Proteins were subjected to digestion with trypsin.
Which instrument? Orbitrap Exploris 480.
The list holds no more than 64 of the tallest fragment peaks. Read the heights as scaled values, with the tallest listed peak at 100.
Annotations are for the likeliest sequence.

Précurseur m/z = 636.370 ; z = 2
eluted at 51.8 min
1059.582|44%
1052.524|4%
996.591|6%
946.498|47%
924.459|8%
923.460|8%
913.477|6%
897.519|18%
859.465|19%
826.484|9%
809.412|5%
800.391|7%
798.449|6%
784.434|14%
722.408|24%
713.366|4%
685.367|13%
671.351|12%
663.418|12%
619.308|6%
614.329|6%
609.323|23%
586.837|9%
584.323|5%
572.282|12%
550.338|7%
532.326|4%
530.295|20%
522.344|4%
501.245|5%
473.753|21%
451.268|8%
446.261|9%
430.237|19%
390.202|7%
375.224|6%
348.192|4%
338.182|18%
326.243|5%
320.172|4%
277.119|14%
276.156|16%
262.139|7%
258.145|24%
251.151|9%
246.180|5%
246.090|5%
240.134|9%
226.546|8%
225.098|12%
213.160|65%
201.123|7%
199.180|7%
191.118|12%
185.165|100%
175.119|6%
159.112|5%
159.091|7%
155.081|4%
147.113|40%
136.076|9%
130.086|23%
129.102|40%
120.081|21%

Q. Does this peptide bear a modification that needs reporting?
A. No reportable modification.

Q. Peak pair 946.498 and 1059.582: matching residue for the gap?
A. A gap of 113.084 fits leucine or isoleucine (L/I), residue mass 113.084.

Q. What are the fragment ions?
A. 147.11 is y1 +K | 276.16 is y2 +E | 375.22 is y3 +V | 446.26 is y4 +A | 609.32 is y5 +Y | 722.41 is y6 +L | 859.47 is y7 +H | 430.24 is y7 2+ | 946.50 is y8 +S | 473.75 is y8 2+ | 1059.58 is y9 +I | 530.30 is y9 2+ | 586.84 is y10 2+ +I | 213.16 is b2 +VI | 326.24 is b3 +I | 550.34 is b5 +SH | 663.42 is b6 +L | 826.48 is b7 +Y | 897.52 is b8 +A | 996.59 is b9 +V | 129.10 is y1-H2O | 130.09 is y1-NH3 | 258.15 is y2-H2O | 532.33 is b5-H2O | 185.17 is a2 | 201.12 is internal IS | 225.10 is internal SH | 251.15 is internal HL | 320.17 is internal ISH-H2O | 338.18 is internal ISH | 348.19 is internal LYA | 451.27 is internal IISH | 501.25 is internal SHLY | 136.08 is imm Y

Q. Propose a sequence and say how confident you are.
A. VIISHLYAVEK
Estimated probability: 99%

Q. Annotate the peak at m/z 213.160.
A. m/z 213.160 is identified as b2, representing the first 2 residues (VI), charge 1+.

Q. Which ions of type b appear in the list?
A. b2, b3, b5, b6, b7, b8 and b9.

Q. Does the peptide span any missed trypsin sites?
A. None were missed.